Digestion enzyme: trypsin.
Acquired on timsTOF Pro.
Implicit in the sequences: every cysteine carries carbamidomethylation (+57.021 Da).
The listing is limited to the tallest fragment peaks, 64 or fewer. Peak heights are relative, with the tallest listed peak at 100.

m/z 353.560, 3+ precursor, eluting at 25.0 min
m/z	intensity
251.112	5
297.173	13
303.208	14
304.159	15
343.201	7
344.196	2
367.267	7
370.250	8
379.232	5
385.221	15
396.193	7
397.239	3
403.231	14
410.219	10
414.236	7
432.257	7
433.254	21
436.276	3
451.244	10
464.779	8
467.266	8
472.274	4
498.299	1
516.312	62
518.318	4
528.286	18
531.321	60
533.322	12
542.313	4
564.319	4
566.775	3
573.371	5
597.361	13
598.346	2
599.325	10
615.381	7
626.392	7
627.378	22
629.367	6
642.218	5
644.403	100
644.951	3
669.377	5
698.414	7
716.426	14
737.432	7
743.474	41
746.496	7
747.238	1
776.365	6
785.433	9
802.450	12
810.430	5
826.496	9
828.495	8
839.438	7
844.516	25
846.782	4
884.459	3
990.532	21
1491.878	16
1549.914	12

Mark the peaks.
303.21 is y2, 432.26 is y3, 531.32 is y4, 644.40 is y5, 743.47 is y6, 844.52 is y7, 414.24 is y3-H2O, 626.39 is y5-H2O, 627.38 is y5-NH3, 826.50 is y7-H2O, 397.24 is b4-H2O, 498.30 is int. LVER

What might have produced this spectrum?
TITVLVERK (confidence 0.90)